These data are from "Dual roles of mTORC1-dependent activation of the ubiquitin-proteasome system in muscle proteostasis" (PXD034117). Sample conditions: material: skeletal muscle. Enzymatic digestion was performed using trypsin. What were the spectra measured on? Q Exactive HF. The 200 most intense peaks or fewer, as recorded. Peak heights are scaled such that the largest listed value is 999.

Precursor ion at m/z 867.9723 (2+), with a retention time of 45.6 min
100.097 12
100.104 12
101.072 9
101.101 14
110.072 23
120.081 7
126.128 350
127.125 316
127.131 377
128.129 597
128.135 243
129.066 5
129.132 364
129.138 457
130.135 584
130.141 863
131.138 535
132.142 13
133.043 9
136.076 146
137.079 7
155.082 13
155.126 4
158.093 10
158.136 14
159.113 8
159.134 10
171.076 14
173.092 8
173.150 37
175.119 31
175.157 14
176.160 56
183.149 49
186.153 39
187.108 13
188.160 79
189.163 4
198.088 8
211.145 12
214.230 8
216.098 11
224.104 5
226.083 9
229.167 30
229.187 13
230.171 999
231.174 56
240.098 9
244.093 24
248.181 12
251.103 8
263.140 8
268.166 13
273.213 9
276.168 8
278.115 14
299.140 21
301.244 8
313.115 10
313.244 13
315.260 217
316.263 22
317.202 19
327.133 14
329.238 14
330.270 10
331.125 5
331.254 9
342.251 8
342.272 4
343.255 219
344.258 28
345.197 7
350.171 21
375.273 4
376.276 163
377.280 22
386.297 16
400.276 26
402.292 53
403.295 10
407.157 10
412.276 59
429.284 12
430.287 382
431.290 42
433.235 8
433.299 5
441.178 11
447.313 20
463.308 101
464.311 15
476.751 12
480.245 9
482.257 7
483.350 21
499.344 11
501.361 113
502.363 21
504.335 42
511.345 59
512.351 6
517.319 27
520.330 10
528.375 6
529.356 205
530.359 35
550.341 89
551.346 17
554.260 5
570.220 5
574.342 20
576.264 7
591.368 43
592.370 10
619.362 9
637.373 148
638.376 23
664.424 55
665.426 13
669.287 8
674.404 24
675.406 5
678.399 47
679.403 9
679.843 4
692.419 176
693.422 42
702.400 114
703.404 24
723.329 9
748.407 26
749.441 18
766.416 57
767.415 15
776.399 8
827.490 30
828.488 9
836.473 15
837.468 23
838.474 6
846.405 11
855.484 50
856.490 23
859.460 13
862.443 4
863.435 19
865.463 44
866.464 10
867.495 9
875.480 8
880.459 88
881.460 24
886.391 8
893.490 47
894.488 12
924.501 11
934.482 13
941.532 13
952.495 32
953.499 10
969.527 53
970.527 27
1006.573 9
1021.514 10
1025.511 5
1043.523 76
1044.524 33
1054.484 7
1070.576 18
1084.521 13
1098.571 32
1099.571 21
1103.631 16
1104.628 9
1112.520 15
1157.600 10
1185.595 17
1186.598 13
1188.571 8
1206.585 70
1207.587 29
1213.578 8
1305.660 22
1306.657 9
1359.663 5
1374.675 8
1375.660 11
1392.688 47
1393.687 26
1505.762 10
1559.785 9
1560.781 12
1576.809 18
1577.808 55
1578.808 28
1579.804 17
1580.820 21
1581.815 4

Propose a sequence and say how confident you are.
(tmt)-ISVYYNESSSK(tmt)
Estimated confidence: 0.99

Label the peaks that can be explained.
126.128: tag reporter, 127.125: tag reporter, 127.131: tag reporter, 128.129: tag reporter, 128.135: tag reporter, 129.132: tag reporter, 129.138: tag reporter, 130.135: tag reporter, 130.141: tag reporter, 131.138: tag reporter, 132.142: tag reporter M+1, 136.076: Y immonium, 137.079: Y immonium M+1, 159.113: int. SV-CO, 187.108: int. SV, 216.098: int. NE-CO, 226.083: int. NE-H2O, 230.171: intact tag, 231.174: intact tag M+1, 244.093: int. NE, 263.140: int. VY, 278.115: int. YN, 299.140: int. YY-CO, 313.115: int. NES-H2O, 315.260: a1, 316.263: a1 M+1, 327.133: int. YY, 331.125: int. NES, 343.255: b1, 344.258: b1 M+1, 350.171: int. SVY, 376.276: y1, 377.280: y1 M+1, 402.292: a2, 403.295: a2 M+1, 407.157: int. YNE, 412.276: b2-H2O, 430.287: b2, 431.290: b2 M+1, 441.178: int. YYN, 463.308: y2, 464.311: y2 M+1, 501.361: a3, 502.363: a3 M+1, 511.345: b3-H2O, 512.351: b3-H2O M+1, 529.356: b3, 530.359: b3 M+1, 550.341: y3, 551.346: y3 M+1, 570.220: int. YYNE, 619.362: y4-H2O, 637.373: y4, 638.376: y4 M+1, 664.424: a4, 665.426: a4 M+1, 674.404: b4-H2O, 675.406: b4-H2O M+1, 692.419: b4, 693.422: b4 M+1, 748.407: y5-H2O, 766.416: y5, 767.415: y5 M+1, 827.490: a5, 828.488: a5 M+1, 837.468: b5-H2O, 838.474: b5-H2O M+1, 855.484: b5, 856.490: b5 M+1, 859.460: p-NH3++, 862.443: y6-H2O, 863.435: y6-NH3, 880.459: y6, 881.460: y6 M+1, 941.532: a6, 952.495: b6-NH3, 953.499: b6-NH3 M+1, 969.527: b6, 970.527: b6 M+1, 1025.511: y7-H2O, 1043.523: y7, 1044.524: y7 M+1, 1070.576: a7, 1098.571: b7, 1099.571: b7 M+1, 1157.600: a8, 1185.595: b8, 1186.598: b8 M+1, 1188.571: y8-H2O, 1206.585: y8, 1207.587: y8 M+1, 1305.660: y9, 1306.657: y9 M+1, 1359.663: b10, 1374.675: y10-H2O, 1375.660: y10-NH3, 1392.688: y10, 1393.687: y10 M+1
Probably mixed in: (tmt)-SLSGQYSC(cam)TATNPIGSASSGAK(tmt) (3+, m/z 868.12): 447.313: y2, 504.335: y3, 517.319: b3, 574.342: b4, 591.368: y4, 678.399: y5, 702.400: b5, 749.441: y6, 836.473: y7, 865.463: b6, 893.490: y8, 1006.573: y9, 1103.631: y10, 1112.520: b8, 1213.578: b9